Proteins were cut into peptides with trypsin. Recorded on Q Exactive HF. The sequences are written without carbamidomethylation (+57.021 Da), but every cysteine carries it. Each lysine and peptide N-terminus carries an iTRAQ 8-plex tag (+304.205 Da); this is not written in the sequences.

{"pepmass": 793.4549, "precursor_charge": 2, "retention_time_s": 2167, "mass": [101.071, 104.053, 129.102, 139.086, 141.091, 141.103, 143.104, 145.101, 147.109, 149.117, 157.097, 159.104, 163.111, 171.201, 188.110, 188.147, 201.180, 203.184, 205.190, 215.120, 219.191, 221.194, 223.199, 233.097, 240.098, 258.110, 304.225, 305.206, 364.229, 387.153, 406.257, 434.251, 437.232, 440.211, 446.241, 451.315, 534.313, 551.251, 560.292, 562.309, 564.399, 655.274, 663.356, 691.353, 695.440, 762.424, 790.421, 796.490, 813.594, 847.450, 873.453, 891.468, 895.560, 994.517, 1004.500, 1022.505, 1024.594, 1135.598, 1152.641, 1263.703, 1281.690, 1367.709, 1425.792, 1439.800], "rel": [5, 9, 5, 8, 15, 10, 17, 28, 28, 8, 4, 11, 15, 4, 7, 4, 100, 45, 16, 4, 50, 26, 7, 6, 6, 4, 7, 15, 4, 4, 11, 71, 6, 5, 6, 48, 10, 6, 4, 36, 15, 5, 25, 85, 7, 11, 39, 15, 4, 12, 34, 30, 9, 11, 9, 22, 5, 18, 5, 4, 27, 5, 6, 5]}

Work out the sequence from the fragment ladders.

The uncharged mass of the precursor at m/z 793.4549 (2+) is 1584.895 Da.

The y ions, taken from the C-terminus, build up from water plus a proton (19.018):
y1 451.315: +432.297 = K(+304.21)
y2 564.399: +113.084 = L/I
y3 695.440: +131.041 = M
y4 796.490: +101.050 = T
y5 895.560: +99.070 = V
y6 1024.594: +129.034 = E
y7 1152.641: +128.047 = Q
End of the y ladder to MH+: 433.26 = E with the terminal +304.21

The b ions, taken from the N-terminus, build up from a proton (1.007):
b1 434.251: +433.244 = E with the terminal +304.21
b2 562.309: +128.058 = Q
b3 691.353: +129.044 = E
b4 790.421: +99.068 = V
b5 891.468: +101.047 = T
b6 1022.505: +131.037 = M
b7 1135.598: +113.093 = L/I
From the last b ion up to MH+ less water: 432.29 = K(+304.21)

Peptide: EQEVTMLK | calculated mass: 1584.901 Da. Caveat: nothing in these steps tells L from I.

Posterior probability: 0.99
Assignments: 101.07: Q immonium; 104.05: M immonium; 406.26: a1; 434.25: b1; 451.32: y1; 534.31: a2; 562.31: b2; 564.40: y2; 663.36: a3; 691.35: b3; 695.44: y3; 762.42: a4; 790.42: b4; 796.49: y4; 873.45: b5-18; 891.47: b5; 895.56: y5; 994.52: a6; 1004.50: b6-18; 1022.51: b6; 1024.59: y6; 1135.60: b7; 1152.64: y7